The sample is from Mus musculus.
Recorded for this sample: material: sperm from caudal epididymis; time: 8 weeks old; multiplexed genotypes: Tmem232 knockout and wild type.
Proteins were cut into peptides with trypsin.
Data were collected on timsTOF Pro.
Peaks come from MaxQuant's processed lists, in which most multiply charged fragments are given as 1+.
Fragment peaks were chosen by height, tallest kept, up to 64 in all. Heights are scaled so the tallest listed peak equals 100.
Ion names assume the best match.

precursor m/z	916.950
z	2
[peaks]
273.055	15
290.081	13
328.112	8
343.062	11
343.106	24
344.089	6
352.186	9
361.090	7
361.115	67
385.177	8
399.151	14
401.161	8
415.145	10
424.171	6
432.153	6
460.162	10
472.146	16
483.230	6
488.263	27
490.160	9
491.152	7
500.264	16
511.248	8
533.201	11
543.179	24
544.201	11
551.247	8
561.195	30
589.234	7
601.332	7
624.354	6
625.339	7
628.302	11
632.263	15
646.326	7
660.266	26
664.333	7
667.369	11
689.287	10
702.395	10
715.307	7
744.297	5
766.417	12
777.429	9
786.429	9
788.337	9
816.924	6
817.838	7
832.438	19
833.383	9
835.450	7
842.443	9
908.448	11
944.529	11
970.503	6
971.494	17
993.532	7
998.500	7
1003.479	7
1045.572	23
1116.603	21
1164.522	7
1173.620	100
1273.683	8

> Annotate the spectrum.
mz,ion
290.081,internal C(+57.02)E
343.106,b3-H2O+
361.115,b3+
432.153,internal AC(+57.02)EA
472.146,b4-H2O+
488.263,y4+
490.160,b4+
533.201,a5+
543.179,b5-H2O+
561.195,b5+
660.266,b6+
702.395,y6+
788.337,b8+
908.448,precursor-NH3++
944.529,y8+
1045.572,y9+
1116.603,y10+
1173.620,y11+

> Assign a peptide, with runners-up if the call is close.
EAC(+57.02)EAVGATLETLHFGK (confidence 99%)

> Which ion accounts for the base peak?
That peak, m/z 1173.620, is y11+: the last 11 residues (GATLETLHFGK), charge 1+.